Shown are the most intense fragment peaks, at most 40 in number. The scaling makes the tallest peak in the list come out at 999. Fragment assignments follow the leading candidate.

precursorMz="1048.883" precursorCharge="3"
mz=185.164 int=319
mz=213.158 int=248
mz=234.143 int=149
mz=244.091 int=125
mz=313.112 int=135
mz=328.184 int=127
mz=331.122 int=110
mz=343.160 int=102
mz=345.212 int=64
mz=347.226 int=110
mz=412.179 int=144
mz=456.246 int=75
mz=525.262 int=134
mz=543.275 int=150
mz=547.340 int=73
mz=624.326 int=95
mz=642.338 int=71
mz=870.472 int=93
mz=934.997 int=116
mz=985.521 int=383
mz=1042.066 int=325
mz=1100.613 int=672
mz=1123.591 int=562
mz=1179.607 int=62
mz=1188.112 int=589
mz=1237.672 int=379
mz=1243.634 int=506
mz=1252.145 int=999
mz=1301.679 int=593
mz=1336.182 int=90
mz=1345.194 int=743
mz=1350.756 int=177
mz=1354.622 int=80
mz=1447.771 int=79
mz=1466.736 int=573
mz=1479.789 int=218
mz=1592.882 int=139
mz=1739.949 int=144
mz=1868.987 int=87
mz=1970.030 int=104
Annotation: 234.143: y2 +SK, 347.226: y3 +I, 547.340: y5 +SI, 1100.613: y10, 1237.672: y11 +H, 1350.756: y12 +L, 1479.789: y13 +E, 1592.882: y14 +L, 1739.949: y15 +F, 870.472: y15++, 1868.987: y16 +E, 934.997: y16++, 1970.030: y17 +T, 985.521: y17++, 1042.066: y18++ +L, 1123.591: y19++ +Y, 1188.112: y20++ +E, 1252.145: y21++ +Q, 1301.679: y22++ +V, 1345.194: y23++ +S, 1466.736: y25++ +DQ, 213.158: b2 +IV, 328.184: b3 +D, 456.246: b4 +Q, 543.275: b5 +S, 642.338: b6 +V, 1179.607: y20-NH3++, 1243.634: y21-NH3++, 1336.182: y23-H2O++, 525.262: b5-H2O, 624.326: b6-H2O, 185.164: a2, 244.091: int(DQ), 313.112: int(DQS-H2O), 331.122: int(DQS), 343.160: int(VDQ)
Matches:
#1 IVDQSVQEYLTEFLELHPDVLESIISK (firm)
Modified residues: none | Elemental formula: C143H226N32O47 | Monoisotopic mass: 3143.6278 Da | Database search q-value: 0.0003 | Neutral mass: 3143.627 Da

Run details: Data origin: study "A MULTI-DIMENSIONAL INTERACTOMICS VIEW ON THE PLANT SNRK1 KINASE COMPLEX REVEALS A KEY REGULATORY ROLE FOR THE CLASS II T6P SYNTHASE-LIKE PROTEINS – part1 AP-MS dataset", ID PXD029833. Sampled organism(s): Arabidopsis thaliana. Proteins were digested with trypsin.